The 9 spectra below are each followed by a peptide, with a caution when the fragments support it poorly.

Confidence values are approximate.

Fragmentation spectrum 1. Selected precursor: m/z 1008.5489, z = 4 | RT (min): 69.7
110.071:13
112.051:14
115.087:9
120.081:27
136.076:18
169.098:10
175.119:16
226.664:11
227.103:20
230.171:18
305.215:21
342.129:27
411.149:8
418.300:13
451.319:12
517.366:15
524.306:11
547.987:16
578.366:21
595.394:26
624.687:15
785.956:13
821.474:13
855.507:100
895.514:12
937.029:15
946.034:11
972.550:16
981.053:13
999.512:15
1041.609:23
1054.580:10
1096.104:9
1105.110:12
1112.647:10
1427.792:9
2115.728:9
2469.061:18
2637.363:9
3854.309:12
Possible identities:
1. [TMTpro]-LVPK[TMTpro]HEEEAFTAFTPAPEDSLASVPYPPLLR selected as M+1, 0.90
Modified residues: a TMTpro tag on the N-terminus and a TMTpro tag on K4
Observed mass: 4030.166 Da (M+1 peak)
Peak labels: 855.507: y7, 342.129: int PED, 120.081: imm(F), 595.394: y5, 1041.609: y9, 578.366: y5-NH3, 305.215: whole tag, 227.103: int PE, 136.076: imm(Y), 175.119: y1, 547.987: b9+++, 517.366: b2, 937.029: b11-NH3++, 785.956: b8++, 981.053: b12++, 821.474: b9++, 418.300: b1, 110.071: imm(H), 1105.110: b14++, 524.306: b8+++, 169.098: int PA, 1054.580: b13++, 1112.647: y10, 1096.104: b14-H2O++, 1427.792: y13

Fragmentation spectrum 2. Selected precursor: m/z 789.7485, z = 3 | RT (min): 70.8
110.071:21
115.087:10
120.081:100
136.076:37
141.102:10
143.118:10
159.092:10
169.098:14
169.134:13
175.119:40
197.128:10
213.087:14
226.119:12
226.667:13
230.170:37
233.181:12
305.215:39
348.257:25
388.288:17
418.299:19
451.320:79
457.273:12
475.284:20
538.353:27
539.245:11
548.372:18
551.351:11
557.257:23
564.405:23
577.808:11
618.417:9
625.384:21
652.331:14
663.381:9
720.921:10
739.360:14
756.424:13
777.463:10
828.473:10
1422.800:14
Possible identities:
1. [TMTpro]-C[Trioxidation]TLSANLVASGELMSSK[TMTpro], 0.40
Observed mass: 2366.224 Da
Peak labels: 451.320: y1, 305.215: whole tag, 538.353: y2, 557.257: b2, 625.384: y3, 652.331: b3-H2O, 739.360: b4-H2O, 756.424: y4, 539.245: b2-H2O

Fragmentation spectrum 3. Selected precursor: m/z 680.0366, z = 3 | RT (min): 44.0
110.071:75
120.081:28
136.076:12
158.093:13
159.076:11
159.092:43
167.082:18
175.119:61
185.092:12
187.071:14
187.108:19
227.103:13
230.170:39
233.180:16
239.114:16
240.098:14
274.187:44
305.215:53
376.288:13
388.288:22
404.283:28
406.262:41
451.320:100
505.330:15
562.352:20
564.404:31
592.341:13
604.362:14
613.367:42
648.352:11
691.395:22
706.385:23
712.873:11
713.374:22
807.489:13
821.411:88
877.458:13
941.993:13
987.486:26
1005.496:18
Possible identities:
1. [TMTpro]-TITVRDTMSDLPEVR selected as M+1, 0.80
Observed mass: 2037.088 Da (M+1 peak)
Peak labels: 175.119: y1, 305.215: whole tag, 274.187: y2, 613.367: y5, 406.262: b1, 713.374: b10++ M+1, 158.093: y1-NH3, 712.873: b10++

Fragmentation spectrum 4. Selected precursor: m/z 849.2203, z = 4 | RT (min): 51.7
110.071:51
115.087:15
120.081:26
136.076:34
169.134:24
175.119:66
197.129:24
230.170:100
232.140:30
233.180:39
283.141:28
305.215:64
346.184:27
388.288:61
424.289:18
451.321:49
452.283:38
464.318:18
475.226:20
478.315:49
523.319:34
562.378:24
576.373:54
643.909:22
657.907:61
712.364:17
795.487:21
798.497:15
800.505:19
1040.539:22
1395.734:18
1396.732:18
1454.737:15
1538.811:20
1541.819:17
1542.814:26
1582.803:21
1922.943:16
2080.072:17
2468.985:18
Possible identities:
1. [TMTpro]-FAK[TMTpro]PVYPGQTLQTEMWK[TMTpro]EGNR selected as M+1, 0.85
2. [TMTpro]-FAK[TMTpro]PVYPGQ[Deamidated]TLQTEMWK[TMTpro]EGNR, 0.10
Modified residues: a TMTpro tag on the N-terminus, a TMTpro tag on K3 and a TMTpro tag on K17
Observed mass: 3392.852 Da (M+1 peak)
Peak labels (top candidate): 175.119: y1, 305.215: whole tag, 657.907: b6++, 576.373: b5++, 478.315: b3++, 452.283: b1, 523.319: b2, 136.076: imm(Y), 283.141: int PGQ, 346.184: y3, 120.081: imm(F), 1582.803: y10, 475.226: y4, 424.289: a1, 1454.737: y9

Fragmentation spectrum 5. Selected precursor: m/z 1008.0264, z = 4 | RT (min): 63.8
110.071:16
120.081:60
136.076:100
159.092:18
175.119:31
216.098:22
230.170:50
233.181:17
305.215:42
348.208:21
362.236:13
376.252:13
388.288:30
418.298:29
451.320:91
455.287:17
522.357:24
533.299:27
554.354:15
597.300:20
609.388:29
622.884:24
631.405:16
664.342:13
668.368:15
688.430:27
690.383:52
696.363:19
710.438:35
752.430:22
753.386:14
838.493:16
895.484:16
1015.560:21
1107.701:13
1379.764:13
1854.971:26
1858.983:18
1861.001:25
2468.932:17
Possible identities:
1. [TMTpro]-K[TMTpro]GDVVHC[Dioxidation]WYTGTLQDGTVFDTNIQTSAK[TMTpro], 0.40
Observed mass: 4028.076 Da
Peak labels: 136.076: imm(Y), 451.320: y1, 120.081: imm(F), 690.383: b7++, 305.215: whole tag, 710.438: y4, 609.388: y3, 522.357: y2, 622.884: b6++, 216.098: int TN, 159.092: imm(W), 455.287: b3++, 110.071: imm(H), 838.493: y5, 554.354: b5++, 1107.701: b5, 1379.764: b7

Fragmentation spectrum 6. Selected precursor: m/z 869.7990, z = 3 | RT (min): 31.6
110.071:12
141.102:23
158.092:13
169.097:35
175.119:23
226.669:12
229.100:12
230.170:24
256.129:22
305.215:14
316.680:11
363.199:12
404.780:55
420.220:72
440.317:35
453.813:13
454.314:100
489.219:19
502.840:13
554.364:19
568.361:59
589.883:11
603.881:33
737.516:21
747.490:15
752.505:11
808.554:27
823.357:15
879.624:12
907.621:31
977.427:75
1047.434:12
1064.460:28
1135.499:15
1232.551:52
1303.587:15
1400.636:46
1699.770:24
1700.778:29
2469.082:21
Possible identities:
1. [TMTpro]-K[TMTpro]AVPMAPAPASPGSSNDSSAR selected as M+1, 0.99
Modified residues: a TMTpro tag on the N-terminus and a TMTpro tag on K1
Observed mass: 2606.375 Da (M+1 peak)
Peak labels: 454.314: b3++, 977.427: y10, 420.220: y4, 568.361: b5++, 404.780: b2++, 1232.551: y13, 1400.636: y15, 169.097: int AP, 603.881: b6++, 907.621: b3, 1700.778: y18 M+1, 1064.460: y11, 808.554: b2, 1699.770: y18, 141.102: int AP-CO, 175.119: y1, 256.129: int PAS, 737.516: b1, 489.219: y10++, 1135.499: y12, 1303.587: y14, 823.357: y8, 305.215: whole tag, 502.840: b4++, 158.092: y1-NH3, 879.624: a3, 229.100: int PM, 1047.434: y11-NH3

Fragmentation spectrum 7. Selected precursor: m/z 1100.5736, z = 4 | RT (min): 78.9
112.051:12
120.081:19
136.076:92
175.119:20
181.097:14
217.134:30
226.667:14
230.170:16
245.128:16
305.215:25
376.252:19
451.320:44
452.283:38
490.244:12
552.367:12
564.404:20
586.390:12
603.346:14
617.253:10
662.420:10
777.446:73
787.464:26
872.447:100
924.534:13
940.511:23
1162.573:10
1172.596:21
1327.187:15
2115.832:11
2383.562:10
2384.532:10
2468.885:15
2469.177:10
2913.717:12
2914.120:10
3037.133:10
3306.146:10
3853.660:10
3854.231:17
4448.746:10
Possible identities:
1. [TMTpro]-FPLDYYSIPFPTPTTPLTGRDGSLASN[Deamidated]PYSGDLTK[TMTpro] selected as M+1, 0.45
2. [TMTpro]-FPLDYYSIPFPTPTTPLTGRDGSLASNPYSGDLTK[TMTpro] selected as M+2, 0.15
Observed mass: 4398.265 Da (M+1 peak)
Peak labels (top candidate): 136.076: imm(Y), 777.446: b4, 451.320: y1, 452.283: b1, 217.134: int PF-CO, 305.215: whole tag, 940.511: b5, 1172.596: b7-H2O, 120.081: imm(F), 245.128: int PF, 1327.187: y23++, 924.534: y6, 552.367: y2, 662.420: b3

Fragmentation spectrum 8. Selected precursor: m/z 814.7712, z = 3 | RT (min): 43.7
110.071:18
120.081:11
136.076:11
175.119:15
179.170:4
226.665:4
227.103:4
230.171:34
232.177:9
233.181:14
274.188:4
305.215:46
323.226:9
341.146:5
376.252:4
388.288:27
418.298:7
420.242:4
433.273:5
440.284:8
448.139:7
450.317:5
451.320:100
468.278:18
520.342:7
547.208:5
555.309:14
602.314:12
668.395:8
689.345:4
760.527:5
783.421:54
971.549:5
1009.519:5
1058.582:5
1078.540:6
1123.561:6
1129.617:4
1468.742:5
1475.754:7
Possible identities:
1. [TMTpro]-YSLDPENPTK[TMTpro]SC[Trioxidation]K[TMTpro], 0.90
Modified residues: a TMTpro tag on the N-terminus, a TMTpro tag on K10, trioxidation on C12 and a TMTpro tag on K13
Error: -0.5 ppm
Observed mass: 2441.292 Da
Peak labels: 451.320: y1, 783.421: b4, 305.215: whole tag, 468.278: b1, 555.309: b2, 602.314: y2, 136.076: imm(Y), 668.395: b3, 440.284: a1, 520.342: int K[TMTpro]S, 1123.561: b7, 971.549: int PENPTK[TMTpro], 1009.519: b6, 341.146: int PEN, 227.103: int PE, 689.345: y3

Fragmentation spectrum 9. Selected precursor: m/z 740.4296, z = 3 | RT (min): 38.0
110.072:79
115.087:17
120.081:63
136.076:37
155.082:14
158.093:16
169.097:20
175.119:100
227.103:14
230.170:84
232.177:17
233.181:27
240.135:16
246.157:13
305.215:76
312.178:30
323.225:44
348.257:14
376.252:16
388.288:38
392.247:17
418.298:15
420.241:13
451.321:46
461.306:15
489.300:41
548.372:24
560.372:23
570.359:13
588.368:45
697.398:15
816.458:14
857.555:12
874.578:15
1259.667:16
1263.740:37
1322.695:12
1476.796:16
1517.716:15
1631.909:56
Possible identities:
1. [TMTpro]-PSVPAAEPEYPK[TMTpro]GIR, 0.75
Observed mass: 2218.267 Da
Peak labels: 175.119: y1, 305.215: whole tag, 1631.909: y12, 588.368: b3, 489.300: b2, 1263.740: y8, 136.076: imm(Y), 560.372: a3, 240.135: int PAA, 158.093: y1-NH3, 461.306: a2, 874.578: y5, 816.458: y12++, 570.359: b3-H2O, 857.555: y5-NH3

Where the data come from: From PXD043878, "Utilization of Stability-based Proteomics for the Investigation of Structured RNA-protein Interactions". The sample is from Homo sapiens. Recorded for this sample: strain: LNCaP; material: nuclear lysate. Protease for the digest: trypsin. Instrument: Orbitrap Exploris 480; fragmentation: HCD.